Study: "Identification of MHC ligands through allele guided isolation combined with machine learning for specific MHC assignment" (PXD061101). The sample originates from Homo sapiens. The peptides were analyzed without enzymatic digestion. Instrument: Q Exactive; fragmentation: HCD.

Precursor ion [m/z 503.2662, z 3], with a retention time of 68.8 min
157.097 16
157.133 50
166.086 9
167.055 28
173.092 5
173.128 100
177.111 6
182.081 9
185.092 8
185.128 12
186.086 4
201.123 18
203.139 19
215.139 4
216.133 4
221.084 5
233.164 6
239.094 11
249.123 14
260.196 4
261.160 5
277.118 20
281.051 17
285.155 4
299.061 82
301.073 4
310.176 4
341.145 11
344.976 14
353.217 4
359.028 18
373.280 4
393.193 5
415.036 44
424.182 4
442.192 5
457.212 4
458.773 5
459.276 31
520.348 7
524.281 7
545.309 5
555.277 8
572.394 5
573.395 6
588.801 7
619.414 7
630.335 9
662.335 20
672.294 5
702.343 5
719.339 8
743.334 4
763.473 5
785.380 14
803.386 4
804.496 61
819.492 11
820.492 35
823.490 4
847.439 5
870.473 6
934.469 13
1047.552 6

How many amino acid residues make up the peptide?
Number of residues: 12.

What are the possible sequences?
ALFEISKYVM[Oxidation]YK
Probability: 99%

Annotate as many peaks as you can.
{"310.176": "y2", "457.212": "y3", "719.339": "y5", "847.439": "y6", "934.469": "y7", "1047.552": "y8", "524.281": "y8²⁺", "588.801": "y9²⁺", "662.335": "y10²⁺", "185.128": "b2", "870.473": "y7-CH4SO", "630.335": "y10-CH4SO²⁺", "157.133": "a2"}

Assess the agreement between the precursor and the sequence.
The error is -1.6 ppm, given a calculated m/z of 503.2670.